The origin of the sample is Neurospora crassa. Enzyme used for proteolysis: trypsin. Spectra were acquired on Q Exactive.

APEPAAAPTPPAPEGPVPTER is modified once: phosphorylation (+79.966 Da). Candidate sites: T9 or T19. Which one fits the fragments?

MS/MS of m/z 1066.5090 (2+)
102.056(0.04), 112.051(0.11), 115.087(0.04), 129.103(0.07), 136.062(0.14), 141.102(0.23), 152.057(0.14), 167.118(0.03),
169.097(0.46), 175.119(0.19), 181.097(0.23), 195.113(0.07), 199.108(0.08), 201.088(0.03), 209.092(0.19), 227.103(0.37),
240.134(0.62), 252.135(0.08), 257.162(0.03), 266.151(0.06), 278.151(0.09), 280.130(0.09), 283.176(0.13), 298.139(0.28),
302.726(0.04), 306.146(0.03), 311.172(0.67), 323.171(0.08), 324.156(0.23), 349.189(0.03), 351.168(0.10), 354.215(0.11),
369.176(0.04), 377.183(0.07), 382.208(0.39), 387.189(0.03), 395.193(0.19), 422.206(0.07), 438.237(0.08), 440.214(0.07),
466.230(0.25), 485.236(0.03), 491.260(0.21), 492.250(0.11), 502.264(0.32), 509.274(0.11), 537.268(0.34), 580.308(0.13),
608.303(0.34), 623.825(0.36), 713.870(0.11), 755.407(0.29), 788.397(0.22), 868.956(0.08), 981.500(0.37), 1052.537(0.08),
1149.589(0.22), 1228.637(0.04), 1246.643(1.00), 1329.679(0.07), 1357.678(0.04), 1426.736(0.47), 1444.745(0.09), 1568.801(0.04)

The assignment to T9 agrees with y_12^2 at 623.825, y_9 at 981.500 and y_12 at 1246.643, while the assignment to T19 does not. The modification resides on T9; written in full, APEPAAAPT(ph)PPAPEGPVPTER.

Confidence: near certain, 99%
Fragment matches:
175.119: y_1
502.264: y_4
755.407: y_7
981.500: y_9
1052.537: y_10
1149.589: y_11
1246.643: y_12
623.825: y_12^2
169.097: b_2
298.139: b_3
395.193: b_4
466.230: b_5
537.268: b_6
608.303: b_7
485.236: y_4-NH3
1228.637: y_12-H2O
1329.679: y_13-H3PO4
1426.736: y_14-H3PO4
713.870: y_14-H3PO4^2
1568.801: y_16-H3PO4
868.956: y_18-H3PO4^2
280.130: b_3-H2O
377.183: b_4-H2O
788.397: b_9-H3PO4
141.102: a_2
438.237: a_5
509.274: a_6
580.308: a_7
167.118: internal PP-CO
181.097: internal PT-H2O
195.113: internal PP
199.108: internal PT
209.092: internal PE-H2O
227.103: internal PE
240.134: internal PAA
266.151: internal PPA
306.146: internal PEP-H2O
311.172: internal PAAA
324.156: internal PEP
369.176: internal EPAA
102.056: immonium E